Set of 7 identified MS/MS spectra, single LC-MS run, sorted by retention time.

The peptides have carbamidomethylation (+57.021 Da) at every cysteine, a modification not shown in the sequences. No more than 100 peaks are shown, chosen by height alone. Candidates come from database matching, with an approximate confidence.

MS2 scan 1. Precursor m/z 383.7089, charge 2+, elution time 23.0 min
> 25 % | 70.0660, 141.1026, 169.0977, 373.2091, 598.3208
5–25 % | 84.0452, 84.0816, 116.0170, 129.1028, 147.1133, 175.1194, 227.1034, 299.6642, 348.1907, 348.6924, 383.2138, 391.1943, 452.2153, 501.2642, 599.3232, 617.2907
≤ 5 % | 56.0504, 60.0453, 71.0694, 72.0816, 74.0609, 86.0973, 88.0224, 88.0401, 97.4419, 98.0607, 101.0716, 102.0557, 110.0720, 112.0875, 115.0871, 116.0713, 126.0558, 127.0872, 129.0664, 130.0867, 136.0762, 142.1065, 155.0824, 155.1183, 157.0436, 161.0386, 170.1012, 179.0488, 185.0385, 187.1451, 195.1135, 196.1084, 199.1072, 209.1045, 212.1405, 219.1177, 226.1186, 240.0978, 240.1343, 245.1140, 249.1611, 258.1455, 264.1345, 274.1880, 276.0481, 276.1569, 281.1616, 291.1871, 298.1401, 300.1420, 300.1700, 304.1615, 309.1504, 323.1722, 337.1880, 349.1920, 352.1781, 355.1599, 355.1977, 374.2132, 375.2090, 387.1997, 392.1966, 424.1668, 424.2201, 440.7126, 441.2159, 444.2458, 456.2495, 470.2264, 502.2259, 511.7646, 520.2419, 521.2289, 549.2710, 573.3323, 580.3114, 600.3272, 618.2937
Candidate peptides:
#1 APPGAPEK | confident, 99%
Mods: none; Elemental formula: C34H55N9O11; Mass error: +1.5 ppm; Explained intensity: 80%
Ions assigned:
70.0660  imm(P)
71.0694  imm(P) 13C
84.0452  imm(E-H2O)
84.0816  imm(K-NH3)
101.0716  internal-GA-CO
102.0557  imm(E)
127.0872  internal-PG-CO
129.0664  internal-GA
129.1028  y1-H2O
130.0867  y1-NH3
141.1026  a2
142.1065  a2 13C
147.1133  y1
155.0824  internal-PG
169.0977  b2
170.1012  b2 13C
195.1135  internal-PP
199.1072  internal-PE-CO
226.1186  internal-PGA
227.1034  internal-PE
258.1455  y2-H2O
276.1569  y2
298.1401  internal-APE
299.6642  y6 2+
323.1722  b4
348.1907  y7 2+
348.6924  y7 2+ 13C
349.1920  y7 2+ 13C2
355.1599  internal-GAPE
355.1977  y3-H2O
373.2091  y3
374.2132  y3 13C
444.2458  y4
452.2153  internal-PGAPE
501.2642  y5
549.2710  internal-PPGAPE
580.3114  y6-H2O
598.3208  y6
599.3232  y6 13C
600.3272  y6 13C2

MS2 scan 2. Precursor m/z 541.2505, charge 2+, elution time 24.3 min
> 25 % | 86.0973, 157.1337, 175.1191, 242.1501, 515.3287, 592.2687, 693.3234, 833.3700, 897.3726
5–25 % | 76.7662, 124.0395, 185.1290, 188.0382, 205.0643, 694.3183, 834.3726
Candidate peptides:
#1 ALGM(ox)TSSQDR | confident, 99%
Mods: oxidation on M4; Elemental formula: C41H72N14O18S; Mass error: -0.5 ppm; Explained intensity: 82%
Ions assigned:
86.0973  imm(L/I)
157.1337  a2
175.1191  y1
185.1290  b2
205.0643  internal-GM(ox)
242.1501  b3
592.2687  y5
693.3234  y6
833.3700  y8-CH4SO
834.3726  y8-CH4SO 13C
897.3726  y8

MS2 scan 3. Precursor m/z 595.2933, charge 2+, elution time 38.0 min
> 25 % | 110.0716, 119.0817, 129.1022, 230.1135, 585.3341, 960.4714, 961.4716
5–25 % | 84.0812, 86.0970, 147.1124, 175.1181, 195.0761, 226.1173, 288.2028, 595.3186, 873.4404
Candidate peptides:
#1 TQSSSNPAELR | confident, 99%
Mods: none; Elemental formula: C47H80N16O20; Mass error: -1.2 ppm; Explained intensity: 61%
Ions assigned:
86.0970  imm(L/I)
175.1181  y1
230.1135  b2
288.2028  y2
585.3341  y5
873.4404  y8
960.4714  y9
961.4716  y9 13C

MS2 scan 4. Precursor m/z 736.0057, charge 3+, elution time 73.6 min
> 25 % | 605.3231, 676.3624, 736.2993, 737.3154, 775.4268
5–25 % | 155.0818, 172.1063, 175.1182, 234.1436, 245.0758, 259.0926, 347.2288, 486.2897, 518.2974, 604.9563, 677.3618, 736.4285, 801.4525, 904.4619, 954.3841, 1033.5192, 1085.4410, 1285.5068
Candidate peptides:
#1 QAQQDRDEMAEEVASGNLSK | fairly confident, 90%
Mods: none; Elemental formula: C87H144N28O37S; Mass error: -0.7 ppm; Explained intensity: 57%
Ions assigned:
172.1063  a2
234.1436  y2
245.0758  internal-DE
259.0926  internal-EE
347.2288  y3
518.2974  y5
605.3231  y6
676.3624  y7
677.3618  y7 13C
775.4268  y8
904.4619  y9
954.3841  b8-NH3
1033.5192  y10
1085.4410  b9-NH3
1285.5068  b11-NH3

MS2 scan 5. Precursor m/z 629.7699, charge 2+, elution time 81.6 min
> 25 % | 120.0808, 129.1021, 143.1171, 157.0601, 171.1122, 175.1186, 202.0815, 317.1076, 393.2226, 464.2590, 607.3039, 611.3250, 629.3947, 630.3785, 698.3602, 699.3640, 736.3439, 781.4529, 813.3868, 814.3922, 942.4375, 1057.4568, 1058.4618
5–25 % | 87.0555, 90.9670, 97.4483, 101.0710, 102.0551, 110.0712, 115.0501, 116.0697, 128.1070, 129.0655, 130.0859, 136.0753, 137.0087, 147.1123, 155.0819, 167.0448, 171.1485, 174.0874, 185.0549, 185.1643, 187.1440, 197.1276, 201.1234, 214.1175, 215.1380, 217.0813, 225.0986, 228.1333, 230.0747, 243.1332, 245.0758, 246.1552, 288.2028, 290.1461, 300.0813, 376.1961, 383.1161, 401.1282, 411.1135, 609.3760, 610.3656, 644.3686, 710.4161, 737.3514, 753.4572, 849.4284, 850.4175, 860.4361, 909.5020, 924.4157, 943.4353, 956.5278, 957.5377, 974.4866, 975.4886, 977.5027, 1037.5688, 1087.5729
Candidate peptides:
#1 SNDEDSFAFAR | confident, 99%
Mods: none; Elemental formula: C53H75N15O21; Mass error: -0.8 ppm; Explained intensity: 50%
Ions assigned:
87.0555  imm(N)
102.0551  imm(E)
120.0808  imm(F)
174.0874  a2
175.1186  y1
185.0549  b2-NH3
202.0815  b2
217.0813  internal-DE-CO
230.0747  internal-ND
245.0758  internal-DE
246.1552  y2
300.0813  b3-NH3
317.1076  b3
376.1961  y3-NH3
393.2226  y3
464.2590  y4
611.3250  y5
698.3602  y6
699.3640  y6 13C
813.3868  y7
814.3922  y7 13C
924.4157  y8-H2O
1057.4568  y9
1058.4618  y9 13C

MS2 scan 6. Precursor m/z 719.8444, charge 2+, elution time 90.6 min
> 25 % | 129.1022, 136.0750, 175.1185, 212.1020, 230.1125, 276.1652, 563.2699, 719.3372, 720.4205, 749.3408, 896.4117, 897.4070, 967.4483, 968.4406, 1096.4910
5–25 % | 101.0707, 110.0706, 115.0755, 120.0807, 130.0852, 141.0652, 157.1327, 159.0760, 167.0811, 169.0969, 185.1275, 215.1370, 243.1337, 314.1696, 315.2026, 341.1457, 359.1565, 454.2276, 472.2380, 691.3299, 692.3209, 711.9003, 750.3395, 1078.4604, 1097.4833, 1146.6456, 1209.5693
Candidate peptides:
#1 ASALEAFGESAETR | confident, 99%
Mods: none; Elemental formula: C60H95N17O24; Mass error: +0.5 ppm; Explained intensity: 70%
Ions assigned:
120.0807  imm(F)
141.0652  b2-H2O
157.1327  internal-AL-CO
159.0760  b2
175.1185  y1
185.1275  internal-AL
212.1020  b3-H2O
215.1370  internal-LE-CO
230.1125  b3
243.1337  internal-LE
276.1652  y2
314.1696  internal-ALE
454.2276  b5-H2O
472.2380  b5
563.2699  y5
692.3209  y6
749.3408  y7
750.3395  y7 13C
896.4117  y8
897.4070  y8 13C
967.4483  y9
1096.4910  y10
1209.5693  y11

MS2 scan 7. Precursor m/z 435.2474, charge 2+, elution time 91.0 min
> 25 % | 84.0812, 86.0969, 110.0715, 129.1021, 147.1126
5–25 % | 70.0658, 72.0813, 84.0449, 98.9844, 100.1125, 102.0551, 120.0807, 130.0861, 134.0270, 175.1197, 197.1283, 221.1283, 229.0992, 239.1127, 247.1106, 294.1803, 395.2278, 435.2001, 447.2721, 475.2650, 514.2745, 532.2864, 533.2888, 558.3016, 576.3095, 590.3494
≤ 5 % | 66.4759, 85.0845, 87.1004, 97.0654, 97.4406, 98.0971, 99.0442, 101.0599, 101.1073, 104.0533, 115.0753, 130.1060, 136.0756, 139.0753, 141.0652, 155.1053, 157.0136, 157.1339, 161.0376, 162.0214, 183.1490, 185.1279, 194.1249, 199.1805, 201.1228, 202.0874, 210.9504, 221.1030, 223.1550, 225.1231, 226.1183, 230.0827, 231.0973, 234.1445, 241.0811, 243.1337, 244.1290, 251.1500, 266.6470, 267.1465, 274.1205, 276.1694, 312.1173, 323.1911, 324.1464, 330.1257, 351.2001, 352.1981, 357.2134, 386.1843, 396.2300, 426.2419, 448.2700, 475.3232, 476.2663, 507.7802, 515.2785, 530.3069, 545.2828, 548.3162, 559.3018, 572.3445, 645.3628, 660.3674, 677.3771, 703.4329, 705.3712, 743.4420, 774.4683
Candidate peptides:
#1 (pyro)-QLLHTFK | confident, 99%
Mods: cyclisation to pyroglutamate on the N-terminus; Elemental formula: C42H64N10O10; Mass error: -0.5 ppm; Explained intensity: 71%
Ions assigned:
84.0449  a1
84.0812  imm(K-NH3)
85.0845  imm(K-NH3) 13C
86.0969  imm(L/I)
87.1004  imm(L/I) 13C
101.1073  imm(K)
110.0715  imm(H)
120.0807  imm(F)
129.1021  y1-H2O
130.0861  y1-NH3
130.1060  y1-H2O 13C
147.1126  y1
197.1283  a2
221.1030  internal-HT-H2O
223.1550  internal-LH-CO
225.1231  b2
239.1127  internal-HT
251.1500  internal-LH
266.6470  y4 2+
267.1465  y4 2+ 13C
276.1694  y2-H2O
294.1803  y2
323.1911  y5 2+
352.1981  internal-LHT
386.1843  internal-HTF
395.2278  y3
396.2300  y3 13C
426.2419  precursor-H2O 2+
447.2721  a4
475.2650  b4
476.2663  b4 13C
514.2745  y4-H2O
515.2785  y4-H2O 13C
532.2864  y4
533.2888  y4 13C
548.3162  a5
558.3016  b5-H2O
559.3018  b5-H2O 13C
576.3095  b5
705.3712  b6-H2O

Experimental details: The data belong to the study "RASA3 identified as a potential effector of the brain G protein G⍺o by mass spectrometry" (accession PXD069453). Material from Mus musculus was analysed. Experimental condition: material: whole brain lysate immunoprecipitate; treatment: control IgG IP; extract: gel plug in-gel tryptic digest. The proteins were cleaved with trypsin. Instrument for these spectra: Q Exactive Plus.